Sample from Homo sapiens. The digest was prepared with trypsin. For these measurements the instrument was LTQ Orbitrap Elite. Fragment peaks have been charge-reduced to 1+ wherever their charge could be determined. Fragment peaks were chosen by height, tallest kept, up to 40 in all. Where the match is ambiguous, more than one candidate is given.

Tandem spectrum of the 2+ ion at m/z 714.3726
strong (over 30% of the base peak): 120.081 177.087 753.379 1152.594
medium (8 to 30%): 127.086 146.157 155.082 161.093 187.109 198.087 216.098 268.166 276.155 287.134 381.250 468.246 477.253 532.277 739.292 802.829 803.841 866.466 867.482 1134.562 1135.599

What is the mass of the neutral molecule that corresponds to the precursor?
1426.731 Da. Working: subtract the proton mass 1.00728 from the m/z, then multiply by 2.

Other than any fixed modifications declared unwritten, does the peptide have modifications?
No.

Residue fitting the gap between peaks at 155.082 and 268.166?
The observed gap, 113.084, agrees with the residue mass of leucine or isoleucine (L/I), 113.084.

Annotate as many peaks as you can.
177.087 y2 +SA
276.155 y3 +V
155.082 b2 +GP
268.166 b3 +L
381.250 b4 +L
753.379 b8
866.466 b9 +L
1152.594 b12 +SQA
127.086 a2
187.109 internal VS
198.087 internal SQ-18
216.098 internal SQ
287.134 internal SQA

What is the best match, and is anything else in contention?
1. GPLLEDGALSQAVSA: 0.99

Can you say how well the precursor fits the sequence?
Error +0.2 ppm vs. calculated m/z 714.3725.

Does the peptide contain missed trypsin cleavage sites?
No.

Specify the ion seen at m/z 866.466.
m/z 866.466, ion b9, the first 9 residues (GPLLEDGAL), charge 1+.